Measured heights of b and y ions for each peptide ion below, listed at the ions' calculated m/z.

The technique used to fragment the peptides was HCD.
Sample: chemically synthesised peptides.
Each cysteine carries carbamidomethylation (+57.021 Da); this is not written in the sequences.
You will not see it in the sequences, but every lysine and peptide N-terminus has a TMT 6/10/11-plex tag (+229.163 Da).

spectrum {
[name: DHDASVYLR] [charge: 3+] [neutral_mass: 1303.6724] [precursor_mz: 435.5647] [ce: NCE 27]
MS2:
175.119 : 100 y1, 241.632 : 300 b2^2, 275.671 : 10 y4^2, 288.203 : 60 y2, 299.145 : 999 b3^2
334.664 : 400 b4^2, 345.197 : 70 b1, 378.180 : 210 b5^2, 427.714 : 20 b6^2, 451.266 : 400 y3
480.749 : 10 y8^2, 482.256 : 130 b2, 550.335 : 220 y4, 597.283 : 80 b3, 637.367 : 500 y5
668.320 : 30 b4, 708.404 : 220 y6, 755.352 : 50 b5, 823.431 : 80 y7
}

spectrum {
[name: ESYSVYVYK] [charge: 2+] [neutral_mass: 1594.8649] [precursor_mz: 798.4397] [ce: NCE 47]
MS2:
359.213 : 859 b1, 376.276 : 420 y1, 446.245 : 699 b2, 539.339 : 360 y2, 609.308 : 529 b3
638.407 : 120 y3, 696.340 : 999 b4, 795.409 : 310 b5, 801.471 : 80 y4, 900.539 : 20 y5
958.472 : 140 b6, 1057.540 : 20 b7
}

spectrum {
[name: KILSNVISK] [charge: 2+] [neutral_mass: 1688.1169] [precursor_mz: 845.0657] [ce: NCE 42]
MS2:
376.276 : 729 y1, 450.818 : 70 b4^2, 463.308 : 789 y2, 507.839 : 280 b5^2, 557.373 : 100 b6^2
576.392 : 340 y3, 587.428 : 999 b1, 613.915 : 50 b7^2, 675.460 : 90 y4, 700.512 : 400 b2
789.503 : 90 y5, 813.596 : 270 b3, 876.535 : 220 y6, 900.628 : 100 b4, 989.619 : 140 y7
1014.671 : 609 b5, 1102.703 : 140 y8, 1113.740 : 280 b6, 1226.824 : 140 b7, 1313.856 : 80 b8
}